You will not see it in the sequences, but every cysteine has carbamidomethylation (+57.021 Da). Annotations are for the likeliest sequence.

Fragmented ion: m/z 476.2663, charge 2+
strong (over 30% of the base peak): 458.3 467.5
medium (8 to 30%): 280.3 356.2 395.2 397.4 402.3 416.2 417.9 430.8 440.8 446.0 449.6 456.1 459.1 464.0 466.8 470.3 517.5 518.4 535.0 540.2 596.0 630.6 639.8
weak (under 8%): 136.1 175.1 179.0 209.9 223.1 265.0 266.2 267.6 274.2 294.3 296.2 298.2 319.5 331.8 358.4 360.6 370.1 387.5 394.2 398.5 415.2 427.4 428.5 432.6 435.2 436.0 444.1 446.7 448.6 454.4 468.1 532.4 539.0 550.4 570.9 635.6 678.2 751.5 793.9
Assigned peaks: no assignments
Interpretation: unassigned
Precursor neutral mass: 950.518 Da

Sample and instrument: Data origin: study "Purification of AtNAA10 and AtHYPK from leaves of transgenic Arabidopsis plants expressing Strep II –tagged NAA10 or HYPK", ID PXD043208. Biological source: Arabidopsis thaliana. Peptides were generated by digestion with trypsin. The spectra come from Q Exactive HF, and fragmentation was by CID. The fragment scans are low resolution (about ±0.5 m/z).